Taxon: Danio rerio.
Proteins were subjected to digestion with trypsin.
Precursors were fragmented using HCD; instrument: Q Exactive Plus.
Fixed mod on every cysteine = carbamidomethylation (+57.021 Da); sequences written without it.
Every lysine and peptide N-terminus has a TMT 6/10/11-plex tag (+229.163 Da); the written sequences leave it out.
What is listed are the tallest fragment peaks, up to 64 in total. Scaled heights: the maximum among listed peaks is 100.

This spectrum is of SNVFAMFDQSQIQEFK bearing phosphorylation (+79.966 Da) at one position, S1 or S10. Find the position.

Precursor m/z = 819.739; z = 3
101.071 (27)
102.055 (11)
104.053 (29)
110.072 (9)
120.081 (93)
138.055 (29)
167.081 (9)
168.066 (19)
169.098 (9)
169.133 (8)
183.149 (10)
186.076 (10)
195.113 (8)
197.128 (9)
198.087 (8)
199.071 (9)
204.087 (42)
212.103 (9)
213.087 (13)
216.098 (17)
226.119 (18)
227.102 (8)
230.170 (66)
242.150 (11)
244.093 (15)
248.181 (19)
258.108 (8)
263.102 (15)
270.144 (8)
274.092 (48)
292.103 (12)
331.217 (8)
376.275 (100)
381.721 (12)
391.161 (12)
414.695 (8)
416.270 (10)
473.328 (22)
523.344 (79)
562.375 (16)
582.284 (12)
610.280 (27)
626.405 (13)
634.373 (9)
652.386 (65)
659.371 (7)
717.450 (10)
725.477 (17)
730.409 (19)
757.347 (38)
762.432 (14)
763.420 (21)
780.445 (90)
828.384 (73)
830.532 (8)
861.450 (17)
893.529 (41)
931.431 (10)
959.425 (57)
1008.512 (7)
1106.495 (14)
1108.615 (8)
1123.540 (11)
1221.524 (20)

The residue carrying it is S1: S(ph)NVFAMFDQSQIQEFK. What is seen for b4 at 757.347, b5 at 828.384 and b6 at 959.425 fits S1 and does not fit S10.

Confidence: secure, 99%
Matched peaks:
101.071 → immonium Q
102.055 → immonium E
104.053 → immonium M
120.081 → immonium F
198.087 → int. QS-H2O
216.098 → int. QS
230.170 → cleaved tag
242.150 → int. QI
244.093 → int. DQ
258.108 → int. QE
263.102 → int. FD
376.275 → y1
381.721 → y4-H2O 2+
391.161 → int. FDQ
523.344 → y2
582.284 → a3
610.280 → b3
634.373 → y3-H2O
652.386 → y3
659.371 → b4-H3PO4
730.409 → b5-H3PO4
757.347 → b4
762.432 → y4-H2O
763.420 → y4-NH3
780.445 → y4
828.384 → b5
861.450 → b6-H3PO4
893.529 → y5
931.431 → a6
959.425 → b6
1008.512 → b7-H3PO4
1106.495 → b7
1108.615 → y7
1123.540 → b8-H3PO4
1221.524 → b8